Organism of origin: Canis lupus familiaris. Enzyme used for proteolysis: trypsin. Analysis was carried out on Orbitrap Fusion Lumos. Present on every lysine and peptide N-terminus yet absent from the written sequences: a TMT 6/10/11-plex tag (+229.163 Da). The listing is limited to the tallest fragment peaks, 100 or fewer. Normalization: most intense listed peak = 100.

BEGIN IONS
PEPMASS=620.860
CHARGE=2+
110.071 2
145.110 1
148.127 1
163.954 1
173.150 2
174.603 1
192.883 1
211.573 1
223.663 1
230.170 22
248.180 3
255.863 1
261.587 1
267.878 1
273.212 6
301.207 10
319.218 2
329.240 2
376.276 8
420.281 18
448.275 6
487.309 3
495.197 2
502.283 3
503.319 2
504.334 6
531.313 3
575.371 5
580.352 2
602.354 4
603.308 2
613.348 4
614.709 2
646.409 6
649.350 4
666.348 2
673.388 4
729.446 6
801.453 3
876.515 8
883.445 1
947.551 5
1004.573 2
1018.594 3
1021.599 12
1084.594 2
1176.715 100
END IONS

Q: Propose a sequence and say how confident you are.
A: AFM[+15.9949]AAQK
ID confidence: very strong, 99%
Also possible: n/a

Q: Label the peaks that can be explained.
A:
230.170 whole tag
273.212 a1
301.207 b1
376.276 y1
420.281 a2
448.275 b2
487.309 y2-NH3
504.334 y2
531.313 b3-CH4SO
575.371 y3
602.354 b4-CH4SO
646.409 y4
666.348 b4
673.388 b5-CH4SO
729.446 y5-CH4SO
876.515 y6-CH4SO

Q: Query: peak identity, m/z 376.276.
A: m/z: 376.276 | Ion: y1 | Description: the last residue (K), charge 1+